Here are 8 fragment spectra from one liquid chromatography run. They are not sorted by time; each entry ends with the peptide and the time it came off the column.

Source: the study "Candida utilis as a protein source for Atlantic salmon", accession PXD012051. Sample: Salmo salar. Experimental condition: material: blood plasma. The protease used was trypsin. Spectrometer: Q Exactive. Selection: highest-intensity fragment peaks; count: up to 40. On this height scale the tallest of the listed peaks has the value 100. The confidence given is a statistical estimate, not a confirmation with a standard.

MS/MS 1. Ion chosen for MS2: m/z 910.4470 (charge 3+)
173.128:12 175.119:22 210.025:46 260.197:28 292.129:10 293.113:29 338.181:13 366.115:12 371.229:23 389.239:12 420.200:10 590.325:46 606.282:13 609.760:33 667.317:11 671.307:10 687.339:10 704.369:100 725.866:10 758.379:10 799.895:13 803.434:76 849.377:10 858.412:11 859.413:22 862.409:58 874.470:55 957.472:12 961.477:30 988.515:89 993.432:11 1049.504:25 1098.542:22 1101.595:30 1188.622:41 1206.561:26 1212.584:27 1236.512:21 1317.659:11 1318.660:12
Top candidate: SLHKYEYQYEAESLNAVNGASSLR, 99%
Labelled peaks:
173.128	a2
175.119	y1
292.129	internal-YQ
293.113	internal-YE
338.181	b3
590.325	y6
671.307	b10++
687.339	y7-NH3
704.369	y7
758.379	b6
803.434	y8
862.409	b14-H2O++
874.470	y9
988.515	y10
1049.504	b8
1101.595	y11
1188.622	y12
1317.659	y13
1318.660	y13 M+1
Eluted at 70.9 min

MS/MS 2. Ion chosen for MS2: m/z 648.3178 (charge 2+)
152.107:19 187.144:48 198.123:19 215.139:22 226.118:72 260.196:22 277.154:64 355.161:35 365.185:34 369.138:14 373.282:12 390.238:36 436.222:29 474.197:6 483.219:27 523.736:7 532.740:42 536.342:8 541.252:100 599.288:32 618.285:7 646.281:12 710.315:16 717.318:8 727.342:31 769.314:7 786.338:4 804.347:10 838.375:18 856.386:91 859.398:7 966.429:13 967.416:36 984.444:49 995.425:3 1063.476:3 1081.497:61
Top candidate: LTPQEQYASMK, 99%
Labelled peaks:
187.144	a2
198.123	internal-PQ-CO
215.139	b2
226.118	internal-PQ
355.161	internal-PQE
365.185	y3
436.222	y4
483.219	internal-PQEQ
532.740	y9-NH3++
541.252	y9++
599.288	y5
646.281	internal-PQEQY
710.315	y6-NH3
717.318	internal-PQEQYA
727.342	y6
838.375	y7-H2O
856.386	y7
966.429	y8-H2O
967.416	y8-NH3
984.444	y8
1081.497	y9
Eluted at 44.6 min

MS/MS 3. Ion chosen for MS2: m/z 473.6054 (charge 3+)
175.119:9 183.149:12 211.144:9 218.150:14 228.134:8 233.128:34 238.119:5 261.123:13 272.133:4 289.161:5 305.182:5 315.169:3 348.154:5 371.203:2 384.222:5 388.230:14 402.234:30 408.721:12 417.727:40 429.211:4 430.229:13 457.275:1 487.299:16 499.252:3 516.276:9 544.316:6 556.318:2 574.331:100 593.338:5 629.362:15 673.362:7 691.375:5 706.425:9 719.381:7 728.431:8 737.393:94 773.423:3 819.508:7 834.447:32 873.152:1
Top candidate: TKVQSFVLNPSAK, 99%
Labelled peaks:
218.150	y2
305.182	y3
384.222	y4-H2O
402.234	y4
457.275	b4
499.252	y5-NH3
516.276	y5
544.316	b5
629.362	y6
673.362	b6-H2O
691.375	b6
728.431	y7
773.423	b7-NH3
Eluted at 47.0 min

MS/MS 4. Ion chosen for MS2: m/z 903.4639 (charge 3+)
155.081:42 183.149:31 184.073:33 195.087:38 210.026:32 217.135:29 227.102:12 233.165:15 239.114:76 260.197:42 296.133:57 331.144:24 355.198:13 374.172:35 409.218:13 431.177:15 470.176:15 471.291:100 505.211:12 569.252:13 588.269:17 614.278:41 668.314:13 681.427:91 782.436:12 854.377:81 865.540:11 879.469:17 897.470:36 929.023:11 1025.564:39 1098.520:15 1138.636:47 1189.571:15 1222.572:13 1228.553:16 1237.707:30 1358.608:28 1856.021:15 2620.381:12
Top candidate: THGIC[Carbamidomethyl]VADPFEMIVLKDFFIDLK, 99%
Labelled peaks:
195.087	internal-HG
239.114	b2
260.197	y2
296.133	b3
331.144	internal-GIC[Carbamidomethyl]
374.172	internal-PFE
409.218	b4
505.211	internal-PFEM
569.252	b5
614.278	b11++
668.314	b6
782.436	y6
854.377	b8
879.469	y14++
897.470	y7
1025.564	y8
1098.520	b10
1138.636	y9
1237.707	y10
1358.608	b12
Eluted at 139.7 min

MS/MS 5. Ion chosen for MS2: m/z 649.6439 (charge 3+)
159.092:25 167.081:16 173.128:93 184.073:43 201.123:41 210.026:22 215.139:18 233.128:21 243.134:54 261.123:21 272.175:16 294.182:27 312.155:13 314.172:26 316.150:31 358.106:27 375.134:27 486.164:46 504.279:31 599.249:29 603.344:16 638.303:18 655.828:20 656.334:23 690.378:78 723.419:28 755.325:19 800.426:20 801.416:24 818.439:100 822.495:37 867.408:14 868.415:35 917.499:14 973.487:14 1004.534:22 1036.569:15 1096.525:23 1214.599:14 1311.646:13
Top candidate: [Gln->pyro-Glu]-QMDQLESQSVQSVETVR, 99%
Labelled peaks:
316.150	internal-SVE
358.106	b3
375.134	internal-MDQ
486.164	b4
504.279	y4
599.249	b5
603.344	y5
690.378	y6
800.426	y7-H2O
801.416	y7-NH3
818.439	y7
917.499	y8
1004.534	y9
Eluted at 98.0 min

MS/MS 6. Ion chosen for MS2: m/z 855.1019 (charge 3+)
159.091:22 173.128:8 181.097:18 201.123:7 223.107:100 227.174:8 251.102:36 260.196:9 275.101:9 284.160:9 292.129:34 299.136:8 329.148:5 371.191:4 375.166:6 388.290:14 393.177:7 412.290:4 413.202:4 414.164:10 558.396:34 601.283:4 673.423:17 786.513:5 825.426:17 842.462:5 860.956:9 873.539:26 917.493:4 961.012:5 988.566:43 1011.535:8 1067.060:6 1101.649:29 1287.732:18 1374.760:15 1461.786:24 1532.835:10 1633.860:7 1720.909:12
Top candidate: SYYQTSISTASSWLDSIDGLKLK, 99%
Labelled peaks:
159.091	imm(W)
173.128	internal-SI-CO
201.123	internal-SI
223.107	a2
251.102	b2
260.196	y2
292.129	internal-YQ
375.166	internal-YQT-H2O
388.290	y3
393.177	internal-YQT
412.290	internal-GLKL
414.164	b3
558.396	y5
673.423	y6
786.513	y7
860.956	y16++
873.539	y8
917.493	y17++
961.012	y18++
988.566	y9
1011.535	y19++
1067.060	y20-NH3++
1101.649	y10
1287.732	y11
1374.760	y12
1461.786	y13
1532.835	y14
1633.860	y15
1720.909	y16
Eluted at 122.4 min

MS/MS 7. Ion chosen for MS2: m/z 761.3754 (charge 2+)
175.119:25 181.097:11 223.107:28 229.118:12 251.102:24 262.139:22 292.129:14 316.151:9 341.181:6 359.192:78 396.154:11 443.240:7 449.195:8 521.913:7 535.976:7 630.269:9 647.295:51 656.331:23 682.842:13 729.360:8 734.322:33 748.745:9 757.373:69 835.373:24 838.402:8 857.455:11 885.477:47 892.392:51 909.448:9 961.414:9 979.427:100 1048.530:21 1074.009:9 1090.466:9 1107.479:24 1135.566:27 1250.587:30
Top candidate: ASIDSYKTC[Carbamidomethyl]HLAR, 99%
Labelled peaks:
175.119	y1
316.151	internal-SID
443.240	y7++
656.331	y5
757.373	y6
885.477	y7
1048.530	y8
1135.566	y9
1250.587	y10
Probable second peptide in the scan: YSYQSGTSPTC[Carbamidomethyl]NR (2+), giving b2 251.102, y3 449.195, y5 647.295, y6 734.322, y7 835.373, y8 892.392, y9 979.427, y10 1107.479
Eluted at 30.1 min

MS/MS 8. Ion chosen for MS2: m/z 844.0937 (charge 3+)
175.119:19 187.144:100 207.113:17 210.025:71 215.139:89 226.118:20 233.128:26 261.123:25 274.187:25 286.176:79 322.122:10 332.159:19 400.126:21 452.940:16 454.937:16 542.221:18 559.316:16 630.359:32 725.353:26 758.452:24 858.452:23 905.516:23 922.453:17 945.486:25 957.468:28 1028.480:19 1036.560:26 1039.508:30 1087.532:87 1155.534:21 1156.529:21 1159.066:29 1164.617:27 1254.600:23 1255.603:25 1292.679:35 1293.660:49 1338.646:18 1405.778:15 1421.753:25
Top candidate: TLAAPYAEEYKEQMFKAVGEVR, 99%
Labelled peaks:
175.119	y1
187.144	a2
215.139	b2
233.128	internal-PY-CO
261.123	internal-PY
274.187	y2
286.176	b3
332.159	internal-APY
559.316	y5
630.359	y6
758.452	y7
905.516	y8
957.468	y16++
1036.560	y9
1087.532	y18++
1164.617	y10
1293.660	y11
1421.753	y12
Eluted at 89.7 min